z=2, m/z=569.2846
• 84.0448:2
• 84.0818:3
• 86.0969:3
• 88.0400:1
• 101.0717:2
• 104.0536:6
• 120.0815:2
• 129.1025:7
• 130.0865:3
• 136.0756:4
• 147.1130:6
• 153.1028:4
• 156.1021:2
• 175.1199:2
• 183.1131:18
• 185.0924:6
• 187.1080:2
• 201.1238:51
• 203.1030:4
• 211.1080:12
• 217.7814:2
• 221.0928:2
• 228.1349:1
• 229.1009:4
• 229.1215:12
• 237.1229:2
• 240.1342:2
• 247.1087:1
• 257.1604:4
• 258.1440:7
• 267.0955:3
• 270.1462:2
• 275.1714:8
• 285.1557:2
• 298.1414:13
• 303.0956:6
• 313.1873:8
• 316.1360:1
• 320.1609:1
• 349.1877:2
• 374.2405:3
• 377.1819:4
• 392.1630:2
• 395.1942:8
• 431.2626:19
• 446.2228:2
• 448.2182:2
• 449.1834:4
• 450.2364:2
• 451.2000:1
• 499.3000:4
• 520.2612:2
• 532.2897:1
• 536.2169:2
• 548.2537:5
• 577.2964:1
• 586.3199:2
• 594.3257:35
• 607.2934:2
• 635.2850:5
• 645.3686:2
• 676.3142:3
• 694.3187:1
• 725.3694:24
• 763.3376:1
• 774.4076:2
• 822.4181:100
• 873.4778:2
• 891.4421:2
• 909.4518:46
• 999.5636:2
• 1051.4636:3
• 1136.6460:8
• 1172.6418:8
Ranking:
- EVSPMYGVQK (secure)
Mods: none
Molecular formula: C50H80N12O16S
Theoretical neutral mass: 1136.5536 Da
Mass error: +0.9 ppm
Backbone bonds with an ion: 8 of 9
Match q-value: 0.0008
From protein: Growth hormone-inducible transmembrane protein (GHITM, Q9H3K2)
Position in protein: 303-312
Annotation: 147.1130 -> y1 | 275.1714 -> y2 | 374.2405 -> y3 | 431.2626 -> y4 | 594.3257 -> y5 | 725.3694 -> y6 | 822.4181 -> y7 | 909.4518 -> y8 | 229.1215 -> b2 | 129.1025 -> y1-H2O | 130.0865 -> y1-NH3 | 257.1604 -> y2-H2O | 258.1440 -> y2-NH3 | 577.2964 -> y5-NH3 | 891.4421 -> y8-H2O | 446.2228 -> y8-H2O^2 | 211.1080 -> b2-H2O | 298.1414 -> b3-H2O | 395.1942 -> b4-H2O | 201.1238 -> a2 | 185.0924 -> int SP | 187.1080 -> int VS | 221.0928 -> int YG | 228.1349 -> int VQ | 229.1009 -> int PM | 285.1557 -> int GVQ | 316.1360 -> int SPM | 320.1609 -> int YGV | 392.1630 -> int PMY | 448.2182 -> int YGVQ | 449.1834 -> int PMYG | 451.2000 -> int MYGV | 548.2537 -> int PMYGV | 676.3142 -> int PMYGVQ | 84.0448 -> immonium E-H2O | 84.0818 -> immonium K-NH3 | 101.0717 -> immonium Q | 104.0536 -> immonium M | 136.0756 -> immonium Y

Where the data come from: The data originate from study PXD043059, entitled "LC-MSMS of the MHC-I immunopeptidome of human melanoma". Organism(s): Homo sapiens. Conditions of this sample: extract: MHC class I immunoprecipitated peptides. Protease: none. What were the spectra measured on? orbitrap.